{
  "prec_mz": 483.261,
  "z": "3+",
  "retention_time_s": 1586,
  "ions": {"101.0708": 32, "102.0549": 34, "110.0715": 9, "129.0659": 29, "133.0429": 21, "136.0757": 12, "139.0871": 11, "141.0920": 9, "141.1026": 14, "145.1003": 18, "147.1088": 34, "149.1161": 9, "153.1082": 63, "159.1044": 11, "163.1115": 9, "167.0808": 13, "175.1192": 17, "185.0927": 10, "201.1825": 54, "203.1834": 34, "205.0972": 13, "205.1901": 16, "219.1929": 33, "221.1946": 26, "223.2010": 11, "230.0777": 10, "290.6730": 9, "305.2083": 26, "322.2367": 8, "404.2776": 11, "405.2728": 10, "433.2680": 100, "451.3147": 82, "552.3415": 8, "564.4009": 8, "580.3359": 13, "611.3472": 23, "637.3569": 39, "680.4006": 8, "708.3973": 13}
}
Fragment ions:
m/z 451.3147: y1
m/z 611.3472: y2
m/z 433.2680: b1
m/z 580.3359: b2
m/z 637.3569: b3
m/z 708.3973: b4
m/z 405.2728: a1
m/z 552.3415: a2
m/z 680.4006: a4
m/z 101.0708: Imm-Q
m/z 102.0549: Imm-E
m/z 133.0429: Imm-C(cam)
m/z 305.2083: cleaved tag
What it could be:
  [+304.2054]-QFGAEC[+57.0215]K[+304.2054] 0.99
Bonds covered: 6 of 6; Residues the ladder does not order: none

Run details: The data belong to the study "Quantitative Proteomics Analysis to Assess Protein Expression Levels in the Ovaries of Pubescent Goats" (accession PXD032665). The biological source of the sample is Capra hircus. The proteins were cleaved with trypsin. Spectrometer: Q Exactive HF.